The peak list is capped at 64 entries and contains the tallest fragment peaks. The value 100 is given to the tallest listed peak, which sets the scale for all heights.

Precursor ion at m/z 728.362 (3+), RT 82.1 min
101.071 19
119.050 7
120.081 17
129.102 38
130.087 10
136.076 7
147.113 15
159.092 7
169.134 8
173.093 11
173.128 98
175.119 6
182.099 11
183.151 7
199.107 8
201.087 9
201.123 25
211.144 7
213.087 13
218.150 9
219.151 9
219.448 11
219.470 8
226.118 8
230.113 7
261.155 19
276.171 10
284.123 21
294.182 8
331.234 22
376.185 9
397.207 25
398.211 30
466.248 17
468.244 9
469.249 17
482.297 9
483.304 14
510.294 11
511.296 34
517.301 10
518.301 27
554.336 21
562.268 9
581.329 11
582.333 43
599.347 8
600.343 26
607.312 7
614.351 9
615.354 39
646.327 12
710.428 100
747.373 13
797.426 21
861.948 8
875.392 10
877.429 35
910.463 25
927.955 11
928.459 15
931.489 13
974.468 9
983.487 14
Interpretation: SIQTPQSH(cam)GTLTAELWDNK
Match confidence: 25%
Alternative assignments: SIQTPQSHGTLTAE(cam)LWDNK, probability 10%
Localization is not certain.
Precursor neutral mass: 2182.064 Da
Assigned peaks under the best match: 147.113 y1, 261.155 y2, 376.185 y3, 562.268 y4, 877.429 y15 2+, 927.955 y16 2+, 201.123 b2, 129.102 y1-H2O, 130.087 y1-NH3, 173.128 a2, 101.071 immonium Q, 159.092 immonium W, 928.459 y16 2+ isotope

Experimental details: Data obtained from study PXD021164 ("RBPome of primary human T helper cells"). The sample derives from Homo sapiens. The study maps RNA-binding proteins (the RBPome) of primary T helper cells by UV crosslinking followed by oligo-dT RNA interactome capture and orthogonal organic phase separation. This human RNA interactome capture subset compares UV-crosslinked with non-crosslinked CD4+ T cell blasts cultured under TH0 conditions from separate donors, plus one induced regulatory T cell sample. Sample details: material: CD4+ T helper cells (TH0 culture); treatment: UV crosslinking; extract: oligo-dT RNA interactome capture eluate, RNase treated. Proteolytic enzyme: trypsin. Fragment spectra were generated by HCD and measured on Q Exactive HF.